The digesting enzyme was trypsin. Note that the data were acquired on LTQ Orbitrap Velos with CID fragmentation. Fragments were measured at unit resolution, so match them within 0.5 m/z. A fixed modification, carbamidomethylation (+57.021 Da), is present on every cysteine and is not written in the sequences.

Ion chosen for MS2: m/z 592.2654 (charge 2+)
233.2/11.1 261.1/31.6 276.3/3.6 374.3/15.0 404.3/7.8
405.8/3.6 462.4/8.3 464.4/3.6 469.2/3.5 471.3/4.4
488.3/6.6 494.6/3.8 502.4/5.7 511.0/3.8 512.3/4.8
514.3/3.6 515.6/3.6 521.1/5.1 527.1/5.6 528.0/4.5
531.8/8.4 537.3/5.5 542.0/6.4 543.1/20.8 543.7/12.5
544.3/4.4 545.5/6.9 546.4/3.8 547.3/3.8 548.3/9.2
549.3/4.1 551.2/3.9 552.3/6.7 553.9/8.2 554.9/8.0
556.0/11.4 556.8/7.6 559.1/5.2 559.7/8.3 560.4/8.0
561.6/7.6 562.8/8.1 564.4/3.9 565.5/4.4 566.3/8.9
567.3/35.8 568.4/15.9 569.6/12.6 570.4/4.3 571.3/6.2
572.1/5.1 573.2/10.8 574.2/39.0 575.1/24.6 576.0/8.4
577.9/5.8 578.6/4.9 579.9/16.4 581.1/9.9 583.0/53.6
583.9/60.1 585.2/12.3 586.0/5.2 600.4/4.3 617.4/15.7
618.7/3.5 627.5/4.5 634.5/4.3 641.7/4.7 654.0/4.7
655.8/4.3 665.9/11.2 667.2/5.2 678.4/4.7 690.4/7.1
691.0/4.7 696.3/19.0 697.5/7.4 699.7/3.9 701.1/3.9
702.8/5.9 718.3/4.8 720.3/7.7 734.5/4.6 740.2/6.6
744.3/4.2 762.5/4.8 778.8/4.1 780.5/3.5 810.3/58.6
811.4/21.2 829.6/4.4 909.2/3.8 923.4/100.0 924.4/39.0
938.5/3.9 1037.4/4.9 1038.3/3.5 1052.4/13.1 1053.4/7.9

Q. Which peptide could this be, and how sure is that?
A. MELNEYQEK
Confidence: firm, 99%

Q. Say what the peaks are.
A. {"233.2": "a2", "261.1": "b2", "276.3": "y2", "374.3": "b3", "404.3": "y3", "462.4": "y7^2+", "488.3": "b4", "567.3": "y4", "568.4": "y4 M+1", "583.0": "parent-18^2+", "617.4": "b5", "678.4": "y5-18", "696.3": "y5", "810.3": "y6", "811.4": "y6 M+1", "923.4": "y7", "924.4": "y7 M+1", "1037.4": "b8", "1038.3": "b8 M+1", "1052.4": "y8", "1053.4": "y8 M+1"}

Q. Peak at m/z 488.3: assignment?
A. At m/z 488.3 the ion is b4, which denotes the first 4 residues (MELN), charge 1+.

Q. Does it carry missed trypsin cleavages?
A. None present.